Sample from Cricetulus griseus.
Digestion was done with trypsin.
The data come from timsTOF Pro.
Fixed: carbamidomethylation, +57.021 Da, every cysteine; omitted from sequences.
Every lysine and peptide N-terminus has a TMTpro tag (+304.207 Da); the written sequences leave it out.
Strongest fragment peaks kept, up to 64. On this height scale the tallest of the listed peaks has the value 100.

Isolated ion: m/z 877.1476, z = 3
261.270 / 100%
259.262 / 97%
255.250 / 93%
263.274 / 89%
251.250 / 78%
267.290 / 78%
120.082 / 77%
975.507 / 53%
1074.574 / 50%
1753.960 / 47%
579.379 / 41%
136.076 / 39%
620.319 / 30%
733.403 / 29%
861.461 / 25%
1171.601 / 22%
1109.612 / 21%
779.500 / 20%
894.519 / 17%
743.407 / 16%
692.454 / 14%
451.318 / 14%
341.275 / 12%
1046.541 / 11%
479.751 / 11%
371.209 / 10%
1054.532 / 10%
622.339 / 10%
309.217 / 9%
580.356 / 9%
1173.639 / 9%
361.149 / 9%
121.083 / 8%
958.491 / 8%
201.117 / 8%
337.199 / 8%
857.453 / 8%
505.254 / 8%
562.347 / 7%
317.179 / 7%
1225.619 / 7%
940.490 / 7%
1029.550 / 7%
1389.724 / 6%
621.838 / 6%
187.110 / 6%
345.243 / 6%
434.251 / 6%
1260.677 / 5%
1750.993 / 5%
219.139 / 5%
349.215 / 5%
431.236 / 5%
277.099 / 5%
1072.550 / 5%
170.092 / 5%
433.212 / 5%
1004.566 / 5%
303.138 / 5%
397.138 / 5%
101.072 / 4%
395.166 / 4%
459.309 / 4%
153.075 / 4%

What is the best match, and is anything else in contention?
- EADIQNVVSFISQDSIQK (very strong, 99%)

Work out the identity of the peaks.
y1 (451.318); y2 (579.379); y3 (692.454); y4 (779.500); y5 (894.519); y7 (1109.612); b1 (434.251); b3 (620.319); b4 (733.403); b5 (861.461); b6 (975.507); b7 (1074.574); b8 (1173.639); b9 (1260.677); y2-NH3 (562.347); y6-H2O (1004.566); b6-NH3 (958.491); b10-H2O (1389.724); Imm-Q (101.072); Imm-F (120.082)

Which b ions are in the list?
b1, b3, b4, b5, b6, b7, b8 and b9.

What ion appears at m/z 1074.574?
The signal at m/z 1074.574 is annotated b7: the first 7 residues (EADIQNV), charge 1+.